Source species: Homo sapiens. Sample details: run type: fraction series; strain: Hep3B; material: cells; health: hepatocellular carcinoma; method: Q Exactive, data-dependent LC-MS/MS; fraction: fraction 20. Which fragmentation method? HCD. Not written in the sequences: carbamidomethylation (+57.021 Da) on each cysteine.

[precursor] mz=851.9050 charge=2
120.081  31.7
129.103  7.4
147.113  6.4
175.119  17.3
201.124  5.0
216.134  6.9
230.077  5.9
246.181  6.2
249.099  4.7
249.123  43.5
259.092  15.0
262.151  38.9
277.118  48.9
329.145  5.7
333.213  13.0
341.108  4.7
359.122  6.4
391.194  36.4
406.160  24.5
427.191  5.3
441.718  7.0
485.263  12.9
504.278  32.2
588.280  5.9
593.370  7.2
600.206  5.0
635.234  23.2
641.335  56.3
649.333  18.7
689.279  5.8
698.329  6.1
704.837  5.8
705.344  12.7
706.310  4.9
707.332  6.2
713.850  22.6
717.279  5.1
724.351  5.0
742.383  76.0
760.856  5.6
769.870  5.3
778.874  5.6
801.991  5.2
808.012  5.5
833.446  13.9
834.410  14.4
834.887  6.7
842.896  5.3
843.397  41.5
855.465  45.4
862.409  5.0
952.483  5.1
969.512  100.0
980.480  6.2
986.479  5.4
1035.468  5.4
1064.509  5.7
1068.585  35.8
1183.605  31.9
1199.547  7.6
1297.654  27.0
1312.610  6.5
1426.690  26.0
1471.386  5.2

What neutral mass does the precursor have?
1701.795 Da, the result of (m/z minus 1.00728) times 2.

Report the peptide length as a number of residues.
Length: 14 residues.

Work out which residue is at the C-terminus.
It is arginine (R).

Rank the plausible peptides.
FEENDVNLTHIESR
Estimated confidence: 99%

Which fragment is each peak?
| m/z | ion |
|---|---|
| 175.119 | y1 |
| 262.151 | y2 |
| 391.194 | y3 |
| 504.278 | y4 |
| 641.335 | y5 |
| 742.383 | y6 |
| 855.465 | y7 |
| 969.512 | y8 |
| 485.263 | y8(2+) |
| 1068.585 | y9 |
| 1183.605 | y10 |
| 1297.654 | y11 |
| 649.333 | y11(2+) |
| 1426.690 | y12 |
| 713.850 | y12(2+) |
| 277.118 | b2 |
| 406.160 | b3 |
| 635.234 | b5 |
| 1199.547 | b10 |
| 1312.610 | b11 |
| 952.483 | y8-NH3 |
| 704.837 | y12-H2O(2+) |
| 705.344 | y12-NH3(2+) |
| 717.279 | b6-NH3 |
| 249.123 | a2 |
| 842.896 | parent-H2O(2+) |
| 843.397 | parent-NH3(2+) |
| 230.077 | ND internal |
| 259.092 | EE internal |
| 329.145 | NDV internal |
| 341.108 | END-H2O internal |
| 359.122 | END internal |
| 120.081 | Imm-F |

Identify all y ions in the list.
y1, y2, y3, y4, y5, y6, y7, y8, y9, y10, y11 and y12.

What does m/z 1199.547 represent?
Assignment for m/z 1199.547: b10, i.e. the first 10 residues (FEENDVNLTH), charge 1+.

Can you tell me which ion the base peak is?
The ion y8 gives the peak at m/z 969.512; it corresponds to the last 8 residues (NLTHIESR), charge 1+.

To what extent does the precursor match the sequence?
The expected m/z is 851.9052, making the error -0.2 ppm.